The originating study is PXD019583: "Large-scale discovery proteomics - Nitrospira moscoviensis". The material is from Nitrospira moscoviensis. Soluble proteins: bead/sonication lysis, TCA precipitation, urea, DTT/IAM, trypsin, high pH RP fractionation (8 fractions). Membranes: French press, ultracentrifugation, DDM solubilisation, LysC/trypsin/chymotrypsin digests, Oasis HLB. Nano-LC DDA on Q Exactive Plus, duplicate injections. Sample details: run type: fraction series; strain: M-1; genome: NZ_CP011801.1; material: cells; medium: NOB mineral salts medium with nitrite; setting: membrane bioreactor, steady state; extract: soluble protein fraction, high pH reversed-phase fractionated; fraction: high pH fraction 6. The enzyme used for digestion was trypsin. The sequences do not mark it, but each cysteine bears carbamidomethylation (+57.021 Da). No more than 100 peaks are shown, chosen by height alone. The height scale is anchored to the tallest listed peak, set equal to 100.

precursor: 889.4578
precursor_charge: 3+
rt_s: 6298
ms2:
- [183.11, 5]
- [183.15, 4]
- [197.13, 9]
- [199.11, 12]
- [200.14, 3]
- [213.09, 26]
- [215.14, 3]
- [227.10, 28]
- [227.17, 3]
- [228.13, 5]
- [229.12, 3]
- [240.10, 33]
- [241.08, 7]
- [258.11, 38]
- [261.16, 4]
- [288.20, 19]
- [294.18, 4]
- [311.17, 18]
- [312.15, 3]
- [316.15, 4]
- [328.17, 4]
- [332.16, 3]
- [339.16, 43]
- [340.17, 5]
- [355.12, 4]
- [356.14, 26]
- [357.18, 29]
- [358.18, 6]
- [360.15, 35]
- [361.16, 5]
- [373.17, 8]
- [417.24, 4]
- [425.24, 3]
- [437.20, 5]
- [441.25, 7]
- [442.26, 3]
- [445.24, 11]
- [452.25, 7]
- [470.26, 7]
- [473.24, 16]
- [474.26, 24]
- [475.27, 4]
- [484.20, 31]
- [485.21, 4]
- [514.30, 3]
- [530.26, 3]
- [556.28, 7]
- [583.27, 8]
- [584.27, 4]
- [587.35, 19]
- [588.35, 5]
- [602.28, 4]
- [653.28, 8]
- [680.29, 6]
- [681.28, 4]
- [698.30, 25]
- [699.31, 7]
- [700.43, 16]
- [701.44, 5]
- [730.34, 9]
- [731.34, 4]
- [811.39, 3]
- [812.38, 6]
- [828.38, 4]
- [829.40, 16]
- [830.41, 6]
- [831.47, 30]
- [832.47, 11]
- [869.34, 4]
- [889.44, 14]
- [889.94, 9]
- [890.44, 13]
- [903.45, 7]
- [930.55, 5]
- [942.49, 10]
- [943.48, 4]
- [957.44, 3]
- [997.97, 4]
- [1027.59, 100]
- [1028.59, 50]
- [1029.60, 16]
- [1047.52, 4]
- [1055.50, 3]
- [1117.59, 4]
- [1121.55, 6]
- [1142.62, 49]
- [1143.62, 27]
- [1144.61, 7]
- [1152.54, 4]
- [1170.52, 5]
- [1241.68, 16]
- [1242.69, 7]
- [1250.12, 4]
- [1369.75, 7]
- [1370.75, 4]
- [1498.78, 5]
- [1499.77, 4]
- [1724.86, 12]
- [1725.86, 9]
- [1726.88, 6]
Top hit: EQVLPDFLPEEQVDPVMLLGELR, 0.99
Chemical formula: C120H192N28O38S
Mass error: -5.9 ppm
Matched intensity: 80%
Cleavages seen: 17 of 22
From protein: Uncharacterized protein (NITMOv2_0793, A0A0K2G8E1)
Residues: 50-72
Organism: Nitrospira moscoviensis
Observed mass: 2665.352 Da
Order not fixed by the main ion series: E1-Q2, P5-F7, P9-E10, L22-R23
Annotated peaks: 1027.59 y9; 1028.59 y9 iso1; 1142.62 y10; 339.16 b3-18; 258.11 b2; 360.15 PDF internal; 240.10 b2-18; 484.20 PEEQ internal; 831.47 y7; 357.18 b3; 227.10 PE internal; 1143.62 y10 iso1; 356.14 PEE internal; 213.09 PD internal; 698.30 PEEQVD internal; 474.26 y4; 288.20 y2; 587.35 y5; 473.24 LPDF internal; 1241.68 y11; 700.43 y6; 829.40 b7; 1029.60 y9 iso2; 199.11 PE-28 internal; 1724.86 y15; 832.47 y7 iso1; 942.49 b8; 197.13 PV internal; 1725.86 y15 iso1; 583.27 PEEQV internal; 1242.69 y11 iso1; 241.08 b2-17; 470.26 b4; 441.25 PVML internal; 452.25 b4-18; 1369.75 y12; 830.41 b7 iso1; 358.18 b3 iso1; 812.38 b7-17; 340.17 b3-18 iso1; 588.35 y5 iso1; 701.44 y6 iso1; 1498.78 y13; 361.16 PDF internal iso1; 228.13 QV internal; 930.55 y8; 475.27 y4 iso1; 261.16 FL internal; 485.21 PEEQ internal iso1; 417.24 y3; 328.17 PVM internal; 294.18 y5(2+); 1370.75 y12 iso1; 514.30 y9(2+); 200.14 QV-28 internal; 811.39 b7-18; 312.15 VDP internal; 227.17 LL internal; 442.26 a4; 425.24 VLPD internal